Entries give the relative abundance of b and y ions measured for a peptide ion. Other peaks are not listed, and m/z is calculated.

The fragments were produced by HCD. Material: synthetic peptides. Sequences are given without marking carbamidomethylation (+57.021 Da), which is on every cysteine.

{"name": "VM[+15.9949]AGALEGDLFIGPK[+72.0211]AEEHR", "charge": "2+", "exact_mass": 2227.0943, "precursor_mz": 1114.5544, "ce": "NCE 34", "peakList": [[175.119, 29, "y1+"], [247.111, 14, "b2+"], [312.178, 16, "y2+"], [318.148, 7, "b3+"], [375.170, 10, "b4+"], [441.220, 9, "y3+"], [446.207, 14, "b5+"], [641.300, 6, "y5+"], [860.382, 6, "b9+"], [938.469, 25, "y7+"], [995.490, 100, "y8+"], [1108.575, 27, "y9+"], [1255.643, 45, "y10+"], [1368.727, 19, "y11+"], [1540.775, 27, "y13+"], [1669.818, 18, "y14+"], [1782.902, 9, "y15+"]]}

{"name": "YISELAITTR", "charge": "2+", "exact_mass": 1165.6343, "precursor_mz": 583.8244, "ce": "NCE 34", "peakList": [[175.119, 13, "y1+"], [276.167, 2, "y2+"], [277.155, 11, "b2+"], [364.187, 2, "b3+"], [377.214, 5, "y3+"], [490.298, 9, "y4+"], [493.229, 1, "b4+"], [561.336, 19, "y5+"], [674.420, 20, "y6+"], [803.462, 9, "y7+"], [890.494, 100, "y8+"], [891.482, 42, "b8+"], [1003.578, 6, "y9+"]]}

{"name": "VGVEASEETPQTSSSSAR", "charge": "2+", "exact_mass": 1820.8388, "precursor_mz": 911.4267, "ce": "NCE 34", "peakList": [[157.097, 13, "b2+"], [175.119, 36, "y1+"], [256.166, 10, "b3+"], [385.208, 8, "b4+"], [456.245, 5, "b5+"], [507.252, 7, "y5+"], [594.284, 10, "y6+"], [640.292, 16, "y12++"], [695.332, 7, "y7+"], [920.443, 100, "y9+"], [1021.491, 37, "y10+"], [1150.533, 23, "y11+"], [1279.576, 15, "y12+"], [1366.608, 35, "y13+"], [1437.645, 23, "y14+"], [1566.688, 7, "y15+"]]}

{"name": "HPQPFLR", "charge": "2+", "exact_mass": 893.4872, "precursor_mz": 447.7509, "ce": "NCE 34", "peakList": [[175.119, 33, "y1+"], [230.619, 1, "b4++"], [235.119, 27, "b2+"], [266.666, 2, "y4++"], [288.203, 5, "y2+"], [363.178, 2, "b3+"], [379.221, 6, "y6++"], [435.271, 3, "y3+"], [460.230, 1, "b4+"], [532.324, 99, "y4+"], [607.299, 2, "b5+"], [660.383, 15, "y5+"], [757.436, 100, "y6+"]]}

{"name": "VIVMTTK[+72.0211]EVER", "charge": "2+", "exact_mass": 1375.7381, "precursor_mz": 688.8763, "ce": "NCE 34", "peakList": [[175.119, 37, "y1+"], [213.160, 82, "b2+"], [304.162, 7, "y2+"], [312.228, 23, "b3+"], [403.230, 8, "y3+"], [417.222, 3, "y6++"], [467.746, 3, "y7++"], [532.273, 14, "y4+"], [732.389, 16, "y5+"], [833.436, 36, "y6+"], [934.484, 84, "y7+"], [1065.525, 96, "y8+"], [1164.593, 100, "y9+"], [1277.677, 5, "y10+"]]}

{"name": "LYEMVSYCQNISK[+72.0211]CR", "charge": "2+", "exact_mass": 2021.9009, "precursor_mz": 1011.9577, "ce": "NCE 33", "peakList": [[175.119, 19, "y1+"], [277.155, 82, "b2+"], [406.197, 100, "b3+"], [537.238, 16, "b4+"], [636.306, 6, "b5+"]]}

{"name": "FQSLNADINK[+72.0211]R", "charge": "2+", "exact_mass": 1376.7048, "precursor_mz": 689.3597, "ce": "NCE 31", "peakList": [[175.119, 20, "y1+"], [276.134, 74, "b2+"], [363.166, 26, "b3+"], [375.235, 7, "y2+"], [394.717, 1, "y6++"], [451.738, 1, "y7++"], [476.250, 1, "b4+"], [489.278, 19, "y3+"], [551.796, 1, "y9++"], [590.293, 2, "b5+"], [602.362, 39, "y4+"], [661.330, 4, "b6+"], [717.389, 34, "y5+"], [776.357, 1, "b7+"], [788.426, 34, "y6+"], [889.441, 1, "b8+"], [902.469, 60, "y7+"], [1015.553, 26, "y8+"], [1102.585, 100, "y9+"], [1230.644, 1, "y10+"]]}

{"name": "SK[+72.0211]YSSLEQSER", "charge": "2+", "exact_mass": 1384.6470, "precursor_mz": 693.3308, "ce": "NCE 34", "peakList": [[175.119, 41, "y1+"], [288.155, 53, "b2+"], [304.162, 4, "y2+"], [313.145, 3, "b5++"], [391.194, 11, "y3+"], [451.219, 16, "b3+"], [519.252, 13, "y4+"], [625.283, 4, "b5+"], [648.295, 11, "y5+"], [761.379, 12, "y6+"], [848.411, 19, "y7+"], [935.443, 72, "y8+"], [1082.500, 3, "b9+"], [1098.506, 100, "y9+"]]}

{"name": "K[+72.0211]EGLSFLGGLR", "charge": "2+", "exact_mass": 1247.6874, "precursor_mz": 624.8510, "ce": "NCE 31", "peakList": [[175.119, 13, "y1+"], [288.203, 1, "y2+"], [330.166, 34, "b2+"], [331.703, 1, "y6++"], [345.224, 5, "y3+"], [387.187, 36, "b3+"], [402.246, 23, "y4+"], [500.271, 5, "b4+"], [515.330, 12, "y5+"], [587.304, 1, "b5+"], [662.398, 15, "y6+"], [734.372, 1, "b6+"], [749.430, 57, "y7+"], [847.456, 1, "b7+"], [862.515, 11, "y8+"], [919.536, 100, "y9+"], [961.499, 1, "b9+"], [1048.579, 27, "y10+"], [1074.583, 1, "b10+"]]}

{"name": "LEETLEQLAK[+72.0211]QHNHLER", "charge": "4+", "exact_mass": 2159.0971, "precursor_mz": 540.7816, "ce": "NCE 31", "peakList": [[175.119, 25, "y1+"], [209.126, 1, "y3++"], [243.134, 54, "b2+"], [304.162, 7, "y2+"], [334.677, 1, "y5++"], [372.177, 14, "b3+"], [378.532, 1, "y8+++"], [402.211, 9, "y9+++"], [403.207, 9, "y6++"], [417.246, 7, "y3+"], [439.906, 4, "y10+++"], [467.236, 9, "y7++"], [473.224, 24, "b4+"], [482.592, 1, "y11+++"], [498.260, 1, "b12+++"], [554.305, 13, "y4+"], [567.294, 55, "y8++"], [586.308, 10, "b5+"], [596.983, 1, "y14+++"], [602.813, 100, "y9++"], [639.997, 1, "y15+++"], [659.355, 88, "y10++"], [668.347, 19, "y5+"], [723.384, 22, "y11++"], [787.905, 36, "y12++"], [805.406, 21, "y6+"], [843.409, 9, "b7+"], [844.447, 16, "y13++"], [894.971, 5, "y14++"], [933.465, 9, "y7+"], [959.492, 4, "y15++"], [1027.531, 1, "b9+"], [1133.581, 2, "y8+"], [1204.618, 3, "y9+"], [1445.761, 1, "y11+"]]}

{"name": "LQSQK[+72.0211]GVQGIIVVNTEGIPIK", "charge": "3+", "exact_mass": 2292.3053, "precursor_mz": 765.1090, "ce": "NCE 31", "peakList": [[147.113, 32, "y1+"], [242.150, 24, "b2+"], [260.197, 10, "y2+"], [329.182, 8, "b3+"], [357.250, 100, "y3+"], [357.693, 4, "b6++"], [407.227, 10, "b7++"], [436.248, 3, "y8++"], [470.334, 7, "y4+"], [471.256, 10, "b8++"], [485.782, 1, "y9++"], [499.767, 46, "b9++"], [527.355, 24, "y5+"], [556.309, 10, "b10++"], [612.851, 8, "b11++"], [648.400, 1, "y12++"], [656.398, 10, "y6+"], [657.357, 15, "b5+"], [714.378, 16, "b6+"], [757.445, 17, "y7+"], [813.446, 16, "b7+"], [819.465, 1, "b15++"], [871.488, 46, "y8+"], [941.505, 4, "b8+"], [970.557, 45, "y9+"], [998.527, 37, "b9+"], [1017.565, 1, "b19++"], [1026.589, 2, "y19++"], [1069.625, 43, "y10+"], [1111.611, 28, "b10+"], [1182.709, 18, "y11+"], [1224.695, 6, "b11+"], [1323.763, 1, "b12+"], [1352.815, 4, "y13+"]]}

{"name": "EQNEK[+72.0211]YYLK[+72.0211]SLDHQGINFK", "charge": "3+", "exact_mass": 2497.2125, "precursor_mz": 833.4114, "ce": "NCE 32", "peakList": [[147.113, 53, "y1+"], [258.108, 100, "b2+"], [261.158, 7, "y4++"], [294.181, 9, "y2+"], [372.151, 6, "b3+"], [408.224, 57, "y3+"], [422.227, 13, "y7++"], [521.308, 5, "y4+"], [536.283, 5, "y9++"], [578.330, 37, "y5+"], [579.799, 40, "y10++"], [679.857, 81, "y11++"], [706.388, 21, "y6+"], [714.338, 13, "b10++"], [736.399, 34, "y12++"], [817.930, 86, "y13++"], [843.447, 39, "y7+"], [899.462, 41, "y14++"], [958.474, 35, "y8+"], [999.520, 65, "y15++"], [1064.042, 41, "y16++"], [1071.558, 15, "y9+"], [1121.063, 14, "y17++"], [1140.521, 14, "b8+"], [1158.590, 36, "y10+"], [1176.561, 3, "b18++"], [1358.706, 24, "y11+"], [1471.790, 11, "y12+"], [1634.854, 7, "y13+"], [1797.917, 8, "y14+"]]}

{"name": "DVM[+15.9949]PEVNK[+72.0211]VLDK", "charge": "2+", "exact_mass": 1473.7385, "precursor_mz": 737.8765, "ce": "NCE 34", "peakList": [[147.113, 56, "y1+"], [215.103, 100, "b2+"], [262.140, 29, "y2+"], [362.138, 43, "b3+"], [375.224, 22, "y3+"], [474.292, 23, "y4+"], [674.408, 14, "y5+"], [687.302, 30, "b6+"], [788.451, 20, "y6+"], [887.520, 20, "y7+"], [1016.562, 20, "y8+"], [1113.615, 58, "y9+"]]}

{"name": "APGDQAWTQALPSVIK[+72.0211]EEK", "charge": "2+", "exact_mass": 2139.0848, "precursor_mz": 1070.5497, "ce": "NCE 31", "peakList": [[147.113, 27, "y1+"], [169.097, 16, "b2+"], [226.119, 13, "b3+"], [276.155, 19, "y2+"], [341.146, 21, "b4+"], [405.198, 9, "y3+"], [469.204, 46, "b5+"], [540.241, 28, "b6+"], [605.314, 43, "y4+"], [657.369, 3, "y11++"], [718.398, 19, "y5+"], [726.321, 18, "b7+"], [817.467, 3, "y6+"], [827.368, 4, "b8+"], [868.454, 3, "b16++"], [904.499, 2, "y7+"], [955.427, 13, "b9+"], [1001.551, 100, "y8+"], [1026.464, 13, "b10+"], [1114.635, 8, "y9+"], [1139.548, 13, "b11+"], [1185.672, 16, "y10+"], [1313.731, 8, "y11+"], [1414.779, 14, "y12+"], [1600.858, 2, "y13+"], [1671.895, 1, "y14+"]]}